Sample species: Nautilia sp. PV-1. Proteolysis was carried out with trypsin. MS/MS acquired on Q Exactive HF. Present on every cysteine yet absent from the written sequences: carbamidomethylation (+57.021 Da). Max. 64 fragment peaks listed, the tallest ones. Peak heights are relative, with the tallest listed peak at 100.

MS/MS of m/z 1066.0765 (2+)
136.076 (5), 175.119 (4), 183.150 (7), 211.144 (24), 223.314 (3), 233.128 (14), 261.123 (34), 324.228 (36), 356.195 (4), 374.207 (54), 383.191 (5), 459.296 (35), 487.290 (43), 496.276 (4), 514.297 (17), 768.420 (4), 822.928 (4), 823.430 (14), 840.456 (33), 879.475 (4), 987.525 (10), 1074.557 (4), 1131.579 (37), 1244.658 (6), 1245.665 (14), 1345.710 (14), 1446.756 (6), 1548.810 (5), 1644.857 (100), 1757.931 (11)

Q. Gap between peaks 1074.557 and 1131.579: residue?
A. The match is glycine (G): gap 57.022, residue mass 57.021.

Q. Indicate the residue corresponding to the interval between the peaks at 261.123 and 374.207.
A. The gap amounts to 113.084; the matching residue is leucine or isoleucine (L/I) at residue mass 113.084.

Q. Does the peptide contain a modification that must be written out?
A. No, nothing to report.

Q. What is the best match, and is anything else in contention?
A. YPILPTTTIGSFPQTPELR
Chance of being right: 0.99

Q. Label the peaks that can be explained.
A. 1644.857 y15 | 374.207 b3 | 487.290 b4 | 1131.579 y10 | 324.228 internal PIL | 459.296 a4 | 261.123 b2 | 840.456 y7 | 211.144 internal PI | 514.297 y4 | 1345.710 y12 | 233.128 a2 | 823.430 y7-NH3 | 1757.931 y16 | 987.525 y8 | 183.150 internal PI-CO | 1446.756 y13 | 1244.658 y11 | 136.076 Y immonium | 1074.557 y9 | 879.475 y16++ | 356.195 b3-H2O | 822.928 y15++ | 175.119 y1